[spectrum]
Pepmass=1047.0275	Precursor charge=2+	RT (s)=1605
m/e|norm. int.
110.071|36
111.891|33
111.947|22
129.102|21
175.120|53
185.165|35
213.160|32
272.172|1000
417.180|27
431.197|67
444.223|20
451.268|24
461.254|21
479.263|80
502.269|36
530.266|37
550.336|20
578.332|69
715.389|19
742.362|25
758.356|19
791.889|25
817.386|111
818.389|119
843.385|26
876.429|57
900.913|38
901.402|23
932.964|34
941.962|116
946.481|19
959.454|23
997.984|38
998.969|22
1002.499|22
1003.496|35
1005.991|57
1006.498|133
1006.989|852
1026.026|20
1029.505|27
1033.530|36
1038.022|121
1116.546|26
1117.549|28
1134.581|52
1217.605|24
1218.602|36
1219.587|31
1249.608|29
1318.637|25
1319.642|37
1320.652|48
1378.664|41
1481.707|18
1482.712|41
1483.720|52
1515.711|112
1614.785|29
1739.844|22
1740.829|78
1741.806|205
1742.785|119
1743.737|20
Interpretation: EVLHVHEDTPYEEILNR
Estimated confidence: confident
Alternatives: none close
Molecular formula: C92H141N25O31
Calculated mass: 2092.0225 Da
Error: +8.6 ppm
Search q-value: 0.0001
Organism: Methanococcus maripaludis
Observed mass: 2092.040 Da
Order taken from the database: E1-V2, P10-N16
Peak identities:
ion	m/z
imm. H	110.071
y1	175.120
a4	451.268
b4-H2O	461.254
b4	479.263
a5	550.336
b5	578.332
b6	715.389
y12(2+)	758.356
y14(2+)	876.429
y15(2+)	932.964
b8	959.454
y8	1033.530
precursor-H2O(2+)	1038.022
y9-NH3	1117.549
y9	1134.581
y10	1249.608
y11	1378.664
y12	1515.711
y13	1614.785

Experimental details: Organisms in this study: Nitratidesulfovibrio vulgaris str. Hildenborough and Methanococcus maripaludis S2. The protease here was trypsin. Spectra from Orbitrap Exploris 480, fragmentation method HCD.